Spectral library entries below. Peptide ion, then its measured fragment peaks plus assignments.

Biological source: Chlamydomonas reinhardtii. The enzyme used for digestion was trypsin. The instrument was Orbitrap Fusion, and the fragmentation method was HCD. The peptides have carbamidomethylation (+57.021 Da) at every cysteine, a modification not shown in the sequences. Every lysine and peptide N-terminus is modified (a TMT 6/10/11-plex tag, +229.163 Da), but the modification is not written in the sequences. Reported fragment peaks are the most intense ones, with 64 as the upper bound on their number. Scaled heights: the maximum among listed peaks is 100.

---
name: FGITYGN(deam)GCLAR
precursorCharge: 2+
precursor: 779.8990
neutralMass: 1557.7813
ms2:
  - [133.043, 3, "C(cam) immonium"]
  - [158.093, 3, "y1-NH3"]
  - [173.150, 1]
  - [173.464, 3]
  - [173.483, 2]
  - [175.119, 18, "y1"]
  - [176.160, 2]
  - [188.160, 2]
  - [218.060, 2, "int. GC"]
  - [229.130, 4, "y2-NH3"]
  - [230.171, 28, "tag ion"]
  - [246.157, 3, "y2"]
  - [331.144, 2, "int. GCL"]
  - [342.214, 3, "y3-NH3"]
  - [349.244, 10, "a1"]
  - [359.241, 2, "y3"]
  - [377.239, 17, "b1"]
  - [434.261, 19, "b2"]
  - [485.289, 2]
  - [519.349, 12, "a3"]
  - [547.346, 21, "b3"]
  - [559.266, 3, "y5-NH3"]
  - [576.293, 100, "y5"]
  - [602.271, 3]
  - [604.380, 2]
  - [620.396, 2, "a4"]
  - [630.386, 3, "b4-H2O"]
  - [645.315, 9]
  - [648.393, 18, "b4"]
  - [656.287, 2]
  - [673.309, 9]
  - [674.301, 6]
  - [691.322, 9, "y6"]
  - [731.315, 3, "y7-NH3"]
  - [734.393, 4]
  - [748.341, 10, "y7"]
  - [757.890, 9]
  - [770.896, 7, "precursor-H2O(2+)"]
  - [783.465, 4, "a5"]
  - [793.443, 3, "b5-H2O"]
  - [811.457, 12, "b5"]
  - [868.479, 12, "b6"]
  - [885.501, 2]
  - [886.490, 11]
  - [911.393, 10]
  - [968.439, 2]
  - [982.502, 2]
  - [983.505, 49, "b7"]
  - [1012.453, 21, "y9"]
  - [1040.526, 9, "b8"]
  - [1109.548, 4]
  - [1125.540, 5, "y10"]
  - [1172.563, 3, "a9"]
  - [1182.560, 26, "y11"]
  - [1200.558, 10, "b9"]
  - [1285.634, 3]
  - [1313.643, 5, "b10"]
  - [1329.625, 11]
  - [1357.658, 2]
  - [1383.653, 3]
  - [1384.662, 8]
  - [1386.652, 4]
  - [1401.662, 39]
  - [1404.674, 22]
Match probability: 99%

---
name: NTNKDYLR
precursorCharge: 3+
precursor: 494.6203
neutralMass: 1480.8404
ms2:
  - [112.087, 3, "R-NH3 immonium"]
  - [136.076, 11, "Y immonium"]
  - [141.102, 5]
  - [158.093, 6, "y1-NH3"]
  - [169.097, 5]
  - [173.468, 7]
  - [175.119, 38, "y1"]
  - [176.160, 4]
  - [204.134, 11]
  - [230.171, 26, "tag ion"]
  - [248.181, 5]
  - [271.176, 5, "y2-NH3"]
  - [275.170, 7]
  - [344.213, 7, "b1"]
  - [367.997, 7]
  - [376.219, 6]
  - [376.276, 16]
  - [430.250, 5]
  - [445.265, 3, "b2"]
  - [451.267, 45, "y3"]
  - [458.785, 5, "b4(2+)"]
  - [461.270, 4]
  - [462.278, 10, "y5(2+)"]
  - [462.796, 18]
  - [471.794, 5]
  - [479.944, 6]
  - [480.291, 5]
  - [488.621, 7, "precursor-H2O(3+)"]
  - [488.948, 12, "precursor-NH3(3+)"]
  - [507.787, 3, "b5-NH3(2+)"]
  - [515.801, 6]
  - [516.299, 98, "b5(2+)"]
  - [529.321, 12]
  - [569.821, 5, "y7(2+)"]
  - [574.307, 8]
  - [583.833, 7]
  - [597.831, 34, "b6(2+)"]
  - [602.370, 4]
  - [603.380, 5]
  - [607.022, 4]
  - [618.335, 3]
  - [626.848, 10]
  - [633.360, 4]
  - [640.377, 10]
  - [641.369, 4]
  - [642.406, 17]
  - [644.365, 3]
  - [653.862, 8]
  - [654.369, 34, "b7(2+)"]
  - [662.400, 27]
  - [662.866, 100]
  - [676.858, 4]
  - [713.443, 19]
  - [714.456, 8]
  - [732.370, 8]
  - [751.425, 3]
  - [784.483, 10]
  - [830.455, 4]
  - [874.463, 14]
  - [876.473, 10]
  - [1150.582, 4]
  - [1166.652, 3]
  - [1167.596, 17]
  - [1171.621, 10]
Match probability: 99%